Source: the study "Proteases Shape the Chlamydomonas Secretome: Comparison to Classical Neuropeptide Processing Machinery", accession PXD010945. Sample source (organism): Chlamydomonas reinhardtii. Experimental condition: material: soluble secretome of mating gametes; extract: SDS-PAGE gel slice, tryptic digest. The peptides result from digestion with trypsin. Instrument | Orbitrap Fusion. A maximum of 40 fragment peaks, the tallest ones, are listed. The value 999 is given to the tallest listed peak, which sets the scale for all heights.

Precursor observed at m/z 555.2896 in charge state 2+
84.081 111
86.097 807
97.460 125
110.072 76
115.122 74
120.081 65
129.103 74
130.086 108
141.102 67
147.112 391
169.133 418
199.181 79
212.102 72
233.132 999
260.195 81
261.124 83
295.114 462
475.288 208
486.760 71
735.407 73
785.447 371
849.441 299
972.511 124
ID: M(ox)INM(ox)LNTLK, secure, 99%
Error: +2.3 ppm
Share of listed intensity explained: 69%
Protein's organism: Chlamydomonas reinhardtii
Observed mass: 1108.565 Da
Annotation: {"84.081": "immonium K-NH3", "86.097": "immonium L/I", "129.103": "y1-H2O", "130.086": "y1-NH3", "147.112": "y1", "233.132": "a2", "260.195": "y2", "261.124": "b2", "475.288": "y4", "735.407": "y6", "785.447": "y7-CH4SO", "849.441": "y7"}